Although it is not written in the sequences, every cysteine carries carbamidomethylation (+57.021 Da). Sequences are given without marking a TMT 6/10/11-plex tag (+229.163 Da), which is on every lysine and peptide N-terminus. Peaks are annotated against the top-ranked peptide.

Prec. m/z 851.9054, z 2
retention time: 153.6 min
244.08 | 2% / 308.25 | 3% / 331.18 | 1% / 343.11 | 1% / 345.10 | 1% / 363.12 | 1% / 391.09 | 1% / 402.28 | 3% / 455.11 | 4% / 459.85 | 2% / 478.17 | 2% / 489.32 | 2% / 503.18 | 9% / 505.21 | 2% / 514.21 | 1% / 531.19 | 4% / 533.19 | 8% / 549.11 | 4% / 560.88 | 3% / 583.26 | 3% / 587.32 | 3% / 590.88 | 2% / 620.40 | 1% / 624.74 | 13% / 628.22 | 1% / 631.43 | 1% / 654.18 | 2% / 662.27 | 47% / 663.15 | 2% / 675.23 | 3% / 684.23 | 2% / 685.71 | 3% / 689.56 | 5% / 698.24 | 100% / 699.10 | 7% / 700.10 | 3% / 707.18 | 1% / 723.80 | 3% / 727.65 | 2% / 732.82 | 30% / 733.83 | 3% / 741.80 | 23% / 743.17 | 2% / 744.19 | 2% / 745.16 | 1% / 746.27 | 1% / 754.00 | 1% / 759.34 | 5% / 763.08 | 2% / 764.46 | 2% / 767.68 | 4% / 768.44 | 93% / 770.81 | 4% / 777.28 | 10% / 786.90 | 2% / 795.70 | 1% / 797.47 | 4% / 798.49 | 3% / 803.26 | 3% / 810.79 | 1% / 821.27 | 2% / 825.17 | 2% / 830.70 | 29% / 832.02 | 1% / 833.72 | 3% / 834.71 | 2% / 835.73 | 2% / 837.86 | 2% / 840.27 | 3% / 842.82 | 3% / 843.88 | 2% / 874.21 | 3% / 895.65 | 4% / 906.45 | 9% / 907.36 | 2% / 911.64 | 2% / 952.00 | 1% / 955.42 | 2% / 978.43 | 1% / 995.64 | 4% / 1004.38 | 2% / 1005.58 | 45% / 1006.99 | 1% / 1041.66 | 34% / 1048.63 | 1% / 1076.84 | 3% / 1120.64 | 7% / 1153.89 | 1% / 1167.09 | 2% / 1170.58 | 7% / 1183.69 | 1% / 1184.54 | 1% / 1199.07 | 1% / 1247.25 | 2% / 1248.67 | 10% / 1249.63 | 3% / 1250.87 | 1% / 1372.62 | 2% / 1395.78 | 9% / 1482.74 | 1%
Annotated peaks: 308.25 (y3); 455.11 (y4); 583.26 (y5); 698.24 (y6); 797.47 (y7); 1041.66 (y9); 1170.58 (y10); 402.28 (b2); 533.19 (b3); 662.27 (b4); 759.34 (b5); 906.45 (b6); 1005.58 (b7); 1120.64 (b8); 1248.67 (b9); 1395.78 (b10); 663.15 (b4 iso1); 699.10 (y6 iso1); 907.36 (b6 iso1); 1249.63 (b9 iso1)
Rank 1: TAMEPFVDQFSAM - 0.99
Molecular formula: C73[13C]4H116N15[15N]O23S2; Calculated mass: 1701.7945 Da; Mass error: +1.0 ppm; Share of listed intensity explained: 46%; Bond coverage: 9 of 12; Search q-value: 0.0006; Protein: Cullin-associated NEDD8-dissociated protein 1 (PAPYR_1660, A0ABQ8UUC3); Species: Paratrimastix pyriformis; Observed mass: 1701.796 Da; Termini: one end was not made by the enzyme

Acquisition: The analysed material came from Paratrimastix pyriformis. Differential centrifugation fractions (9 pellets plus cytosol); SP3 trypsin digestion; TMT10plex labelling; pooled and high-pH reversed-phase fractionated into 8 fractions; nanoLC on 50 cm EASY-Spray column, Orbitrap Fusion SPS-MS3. The sample: material: cells; tmt channels: differential centrifugation subcellular fractions (LOPIT). Proteins were proteolysed with trypsin. Spectra from Orbitrap Fusion, fragmentation method CID. Fragment tolerance: 0.5 m/z.